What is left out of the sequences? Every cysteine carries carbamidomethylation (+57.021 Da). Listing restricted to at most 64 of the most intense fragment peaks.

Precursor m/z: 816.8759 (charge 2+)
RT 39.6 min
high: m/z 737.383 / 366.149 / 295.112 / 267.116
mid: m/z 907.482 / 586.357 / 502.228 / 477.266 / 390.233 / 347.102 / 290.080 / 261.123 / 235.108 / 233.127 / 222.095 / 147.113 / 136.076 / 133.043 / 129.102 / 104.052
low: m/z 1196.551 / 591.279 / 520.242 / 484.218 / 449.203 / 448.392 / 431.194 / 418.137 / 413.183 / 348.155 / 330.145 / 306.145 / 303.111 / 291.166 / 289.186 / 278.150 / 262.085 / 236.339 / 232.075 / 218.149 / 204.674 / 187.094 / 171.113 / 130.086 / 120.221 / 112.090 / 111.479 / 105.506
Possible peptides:
* MYAACEGIPYSTAAK - 99%
Modified residues: only the fixed ones; Molecular formula: C71H109N17O23S2; Calculated mass: 1631.7324 Da; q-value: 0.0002; Measured neutral mass: 1631.737 Da
Peak annotations:
104.052 → immonium M
129.102 → y1-H2O
130.086 → y1-NH3
133.043 → immonium C(cam)
136.076 → immonium Y
147.113 → y1
171.113 → internal GI
218.149 → y2
232.075 → internal AC
233.127 → internal PY-CO
235.108 → internal YA
261.123 → internal PY
262.085 → internal CE-CO
267.116 → a2
289.186 → y3
290.080 → internal CE
295.112 → b2
303.111 → internal AAC
306.145 → internal YAA
330.145 → internal PYS-H2O
347.102 → internal CEG
348.155 → internal PYS
366.149 → b3
390.233 → y4
418.137 → internal ACEG
449.203 → internal PYST
477.266 → y5
520.242 → internal PYSTA
591.279 → internal PYSTAA
737.383 → y7
907.482 → y9
1196.551 → y11

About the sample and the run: Digestion of the proteins employed trypsin. MS/MS acquired on Q Exactive.